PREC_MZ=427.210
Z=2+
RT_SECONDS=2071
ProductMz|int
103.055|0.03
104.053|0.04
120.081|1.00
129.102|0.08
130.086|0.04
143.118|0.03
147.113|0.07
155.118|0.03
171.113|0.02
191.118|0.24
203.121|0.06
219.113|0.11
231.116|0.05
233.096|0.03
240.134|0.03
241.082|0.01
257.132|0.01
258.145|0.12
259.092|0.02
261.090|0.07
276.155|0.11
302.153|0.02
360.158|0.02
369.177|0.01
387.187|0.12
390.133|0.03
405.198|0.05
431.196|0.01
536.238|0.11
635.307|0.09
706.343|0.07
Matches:
- FAVMEEK (prob. 99%)
PTMs: none
Formula: C38H60N8O12S
Monoisotopic mass: 852.4051 Da
Matched intensity: 95%
Backbone bonds with an ion: 6 of 6
Stretches of unproven order: none
Identified fragments:
147.11  y1
276.16  y2
405.20  y3
536.24  y4
635.31  y5
706.34  y6
219.11  b2
129.10  y1-H2O
130.09  y1-NH3
258.15  y2-H2O
387.19  y3-H2O
191.12  a2
143.12  AV-CO internal
171.11  AV internal
203.12  VM-CO internal
231.12  VM internal
233.10  ME-CO internal
241.08  EE-H2O internal
259.09  EE internal
261.09  ME internal
302.15  AVM internal
360.16  VME internal
390.13  MEE internal
431.20  AVME internal
104.05  imm M
120.08  imm F

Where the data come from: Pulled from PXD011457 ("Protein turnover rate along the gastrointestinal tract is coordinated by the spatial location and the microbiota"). Species sampled: Mus musculus. The sample: fraction: SAX fraction pH 11. Protease for the digest: trypsin. MS2 fragmentation method: HCD.